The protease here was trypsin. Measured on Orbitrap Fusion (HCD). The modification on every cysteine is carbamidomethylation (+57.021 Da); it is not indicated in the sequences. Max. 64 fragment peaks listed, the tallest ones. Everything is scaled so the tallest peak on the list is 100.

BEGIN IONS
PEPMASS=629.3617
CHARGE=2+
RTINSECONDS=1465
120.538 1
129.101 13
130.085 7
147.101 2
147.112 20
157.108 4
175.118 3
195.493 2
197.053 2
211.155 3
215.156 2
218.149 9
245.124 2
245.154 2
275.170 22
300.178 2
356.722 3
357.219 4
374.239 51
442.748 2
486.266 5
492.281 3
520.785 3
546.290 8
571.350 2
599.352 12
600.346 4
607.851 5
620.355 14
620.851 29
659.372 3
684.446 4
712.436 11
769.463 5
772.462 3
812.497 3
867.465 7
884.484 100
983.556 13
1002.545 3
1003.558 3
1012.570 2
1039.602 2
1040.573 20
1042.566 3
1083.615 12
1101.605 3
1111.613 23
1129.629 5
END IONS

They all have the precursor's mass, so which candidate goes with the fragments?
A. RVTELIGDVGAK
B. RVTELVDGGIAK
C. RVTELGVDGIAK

Selected: A, RVTELIGDVGAK. Looking at matched b and y ions, we get 22 for A, 12 for B and 12 for C.

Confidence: 99%
Marked peaks: y(1)-H2O at 129.101, y(1)-NH3 at 130.085, y(1) at 147.112, y(2) at 218.149, y(3) at 275.170, b(6)++ at 356.722, b(3) at 357.219, y(4) at 374.239, b(8)++ at 442.748, b(4) at 486.266, b(9)++ at 492.281, b(10)++ at 520.785, y(6) at 546.290, b(5) at 599.352, precursor-H2O++ at 620.355, precursor-NH3++ at 620.851, y(7) at 659.372, b(6) at 712.436, b(7) at 769.463, y(8) at 772.462, b(8)-NH3 at 867.465, b(8) at 884.484, b(9) at 983.556, y(10) at 1002.545, b(10) at 1040.573, y(11)-H2O at 1083.615, y(11) at 1101.605, b(11) at 1111.613